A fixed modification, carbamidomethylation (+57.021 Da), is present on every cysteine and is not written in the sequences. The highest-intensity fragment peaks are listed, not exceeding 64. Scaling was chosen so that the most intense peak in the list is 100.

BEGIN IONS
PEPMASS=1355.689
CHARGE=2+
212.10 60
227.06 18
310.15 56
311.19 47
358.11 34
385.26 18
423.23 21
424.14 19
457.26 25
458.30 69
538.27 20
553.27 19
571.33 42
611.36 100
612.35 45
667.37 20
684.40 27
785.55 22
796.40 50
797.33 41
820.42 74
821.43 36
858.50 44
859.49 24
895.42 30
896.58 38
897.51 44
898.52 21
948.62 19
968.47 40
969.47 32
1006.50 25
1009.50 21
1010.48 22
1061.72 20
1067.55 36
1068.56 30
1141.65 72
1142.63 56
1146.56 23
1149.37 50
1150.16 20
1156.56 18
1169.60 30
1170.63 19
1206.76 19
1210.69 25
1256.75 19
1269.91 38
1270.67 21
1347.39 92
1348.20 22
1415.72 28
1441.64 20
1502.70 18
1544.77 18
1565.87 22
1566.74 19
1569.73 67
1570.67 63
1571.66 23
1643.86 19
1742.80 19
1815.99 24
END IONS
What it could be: unidentified

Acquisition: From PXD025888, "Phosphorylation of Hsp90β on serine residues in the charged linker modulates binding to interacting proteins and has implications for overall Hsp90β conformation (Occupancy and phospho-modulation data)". The sample was sourced from Homo sapiens. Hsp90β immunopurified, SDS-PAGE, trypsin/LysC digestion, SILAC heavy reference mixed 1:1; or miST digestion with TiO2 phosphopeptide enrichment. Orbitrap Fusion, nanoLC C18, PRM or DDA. Analysis was carried out on Orbitrap Fusion. The fragment scans are low resolution (about ±0.5 m/z).